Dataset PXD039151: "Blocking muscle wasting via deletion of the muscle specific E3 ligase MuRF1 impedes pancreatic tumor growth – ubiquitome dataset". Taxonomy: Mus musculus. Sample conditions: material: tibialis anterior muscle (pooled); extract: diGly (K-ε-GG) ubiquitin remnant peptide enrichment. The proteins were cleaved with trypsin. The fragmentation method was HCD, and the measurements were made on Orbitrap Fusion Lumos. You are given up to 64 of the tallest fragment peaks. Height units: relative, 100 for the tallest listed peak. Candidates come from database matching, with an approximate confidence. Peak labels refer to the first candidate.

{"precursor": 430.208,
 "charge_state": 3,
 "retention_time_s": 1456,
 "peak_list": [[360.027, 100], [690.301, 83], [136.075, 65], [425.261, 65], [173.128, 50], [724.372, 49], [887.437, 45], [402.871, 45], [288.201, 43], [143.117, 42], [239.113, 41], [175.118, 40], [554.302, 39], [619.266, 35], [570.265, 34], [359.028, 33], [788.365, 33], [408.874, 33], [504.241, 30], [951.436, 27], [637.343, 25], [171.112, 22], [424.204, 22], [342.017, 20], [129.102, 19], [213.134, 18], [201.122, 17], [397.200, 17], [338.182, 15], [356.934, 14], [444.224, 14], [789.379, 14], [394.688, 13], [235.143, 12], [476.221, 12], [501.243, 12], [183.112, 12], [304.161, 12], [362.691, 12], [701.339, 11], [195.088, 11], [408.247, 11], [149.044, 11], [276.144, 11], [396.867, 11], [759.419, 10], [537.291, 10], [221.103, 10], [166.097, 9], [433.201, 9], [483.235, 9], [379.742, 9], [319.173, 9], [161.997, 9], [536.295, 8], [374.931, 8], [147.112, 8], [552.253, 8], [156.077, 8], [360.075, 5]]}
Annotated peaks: 175.118 is y1+ +R; 288.201 is y2+ +I; 425.261 is y3+ +H; 213.134 is y3++; 554.302 is y4+ +E; 701.339 is y5+ +M[+15.9949]; 788.365 is y6+ +S; 394.688 is y6++; 951.436 is y7+ +Y; 476.221 is y7++; 239.113 is b2+ +HT; 338.182 is b3+ +V; 501.243 is b4+ +Y; 536.295 is y4-H2O+; 637.343 is y5-CH4SO+; 724.372 is y6-CH4SO+; 362.691 is y6-CH4SO++; 887.437 is y7-CH4SO+; 221.103 is b2-H2O+; 483.235 is b4-H2O+; 570.265 is b5-H2O+; 408.874 is prec-CH4SO+++; 424.204 is prec-H2O+++; 136.075 is imm(Y)
Peptide call: HTVYSM[+15.9949]EHIR, 99%
PTMs: oxidation on M6; Molecular formula: C55H85N17O17S; Calculated mass: 1287.6030 Da; Matched intensity: 48%; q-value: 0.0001; Precursor neutral mass: 1287.602 Da; Stretches of unproven order: H1-T2